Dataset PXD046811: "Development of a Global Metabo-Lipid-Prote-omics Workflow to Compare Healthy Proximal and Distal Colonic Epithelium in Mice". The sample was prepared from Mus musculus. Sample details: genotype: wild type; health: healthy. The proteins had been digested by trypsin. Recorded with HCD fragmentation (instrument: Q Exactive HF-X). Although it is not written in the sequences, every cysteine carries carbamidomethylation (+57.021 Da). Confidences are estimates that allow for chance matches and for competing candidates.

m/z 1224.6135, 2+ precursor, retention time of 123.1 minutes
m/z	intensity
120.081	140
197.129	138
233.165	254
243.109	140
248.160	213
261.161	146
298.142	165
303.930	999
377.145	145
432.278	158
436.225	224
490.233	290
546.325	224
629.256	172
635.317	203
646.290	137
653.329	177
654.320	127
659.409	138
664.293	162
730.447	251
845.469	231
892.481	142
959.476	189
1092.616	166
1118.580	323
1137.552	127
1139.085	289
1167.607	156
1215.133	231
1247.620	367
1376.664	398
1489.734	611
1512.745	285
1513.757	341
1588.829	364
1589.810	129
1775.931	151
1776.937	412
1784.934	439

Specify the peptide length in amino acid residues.
Residues: 22.

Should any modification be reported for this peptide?
No reportable modification.

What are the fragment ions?
m/z 120.081: immonium F
m/z 197.129: internal-PV
m/z 233.165: a2
m/z 248.160: y2
m/z 261.161: b2
m/z 377.145: internal-FND
m/z 432.278: y4
m/z 490.233: b4
m/z 546.325: y5
m/z 646.290: b6-H2O
m/z 659.409: y6
m/z 664.293: b6
m/z 730.447: y7
m/z 845.469: y8
m/z 959.476: b9
m/z 1118.580: y10
m/z 1247.620: y11
m/z 1376.664: y12
m/z 1489.734: y13
m/z 1588.829: y14
m/z 1784.934: y16

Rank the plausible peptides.
LFNDSSPVVLEESWDALNAITK
Conf.: 0.90

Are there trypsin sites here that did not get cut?
Missed cleavages: none.